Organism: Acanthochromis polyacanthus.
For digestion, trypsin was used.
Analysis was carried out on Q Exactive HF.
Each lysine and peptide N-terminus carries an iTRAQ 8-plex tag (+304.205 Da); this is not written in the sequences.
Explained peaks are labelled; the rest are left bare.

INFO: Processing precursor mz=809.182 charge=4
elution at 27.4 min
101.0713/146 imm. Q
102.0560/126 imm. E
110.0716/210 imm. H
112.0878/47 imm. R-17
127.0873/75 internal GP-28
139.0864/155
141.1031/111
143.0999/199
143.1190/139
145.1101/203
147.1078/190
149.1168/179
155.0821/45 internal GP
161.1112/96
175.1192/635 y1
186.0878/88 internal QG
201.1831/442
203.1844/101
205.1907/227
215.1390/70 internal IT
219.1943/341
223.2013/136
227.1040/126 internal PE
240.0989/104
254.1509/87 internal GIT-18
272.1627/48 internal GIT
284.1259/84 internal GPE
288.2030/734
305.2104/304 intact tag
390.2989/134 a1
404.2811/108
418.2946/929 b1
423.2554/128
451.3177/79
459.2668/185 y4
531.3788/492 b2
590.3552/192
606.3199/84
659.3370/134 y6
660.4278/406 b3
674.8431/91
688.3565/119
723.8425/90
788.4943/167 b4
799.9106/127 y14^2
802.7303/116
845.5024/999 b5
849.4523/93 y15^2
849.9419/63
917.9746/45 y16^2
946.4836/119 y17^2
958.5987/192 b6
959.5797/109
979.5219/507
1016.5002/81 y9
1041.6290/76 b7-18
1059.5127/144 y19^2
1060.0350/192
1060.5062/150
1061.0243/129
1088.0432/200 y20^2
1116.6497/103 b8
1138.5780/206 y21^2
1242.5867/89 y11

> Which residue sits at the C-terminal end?
Arginine (R)

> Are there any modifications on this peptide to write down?
No.

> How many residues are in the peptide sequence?
It contains 27 residues.

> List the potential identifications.
ILEQGITGPEGHVLSRPEEVEAEAVNR
ID confidence: firm, 99%